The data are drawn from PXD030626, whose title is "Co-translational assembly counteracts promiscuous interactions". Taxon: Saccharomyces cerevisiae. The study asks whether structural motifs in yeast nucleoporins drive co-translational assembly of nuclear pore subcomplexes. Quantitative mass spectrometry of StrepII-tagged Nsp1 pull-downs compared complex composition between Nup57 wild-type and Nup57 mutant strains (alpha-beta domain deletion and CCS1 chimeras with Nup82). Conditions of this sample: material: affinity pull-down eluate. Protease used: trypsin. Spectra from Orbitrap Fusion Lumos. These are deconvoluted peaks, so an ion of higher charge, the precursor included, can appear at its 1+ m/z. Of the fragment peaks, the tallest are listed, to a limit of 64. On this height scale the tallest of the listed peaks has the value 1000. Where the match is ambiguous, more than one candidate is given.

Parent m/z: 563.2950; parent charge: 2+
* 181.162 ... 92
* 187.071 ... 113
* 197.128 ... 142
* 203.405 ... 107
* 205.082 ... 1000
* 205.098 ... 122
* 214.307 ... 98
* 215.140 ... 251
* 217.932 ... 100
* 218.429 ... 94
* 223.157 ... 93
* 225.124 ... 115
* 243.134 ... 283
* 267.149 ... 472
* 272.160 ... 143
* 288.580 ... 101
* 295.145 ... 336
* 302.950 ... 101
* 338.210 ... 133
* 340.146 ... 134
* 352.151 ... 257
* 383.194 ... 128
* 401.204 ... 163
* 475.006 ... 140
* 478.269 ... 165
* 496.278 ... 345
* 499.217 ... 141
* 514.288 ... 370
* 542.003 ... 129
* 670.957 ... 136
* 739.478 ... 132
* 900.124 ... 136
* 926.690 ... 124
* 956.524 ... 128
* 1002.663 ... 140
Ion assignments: y2 +GE at 205.08, y3 +F at 352.15, y4 +F at 499.22, b2 +EL at 243.13, b5 +ISA at 514.29, y2-H2O at 187.07, b2-H2O at 225.12, b3-H2O at 338.21, b5-H2O at 496.28, a2 at 215.14, FG internal at 205.10, FF-CO internal at 267.15, ISA internal at 272.16, FF internal at 295.15
Proposed sequence: ELISAIFFGE, probability 99%
Modified residues: none
Calculated mass: 1124.5754 Da
From protein: SAGA complex/transcription factor TFIID complex subunit TAF6 (TAF6, P53040)
Protein positions: 507-516
Organism: Saccharomyces cerevisiae
Order not fixed by the main ion series: E1-L2, I3-A5, G9-E10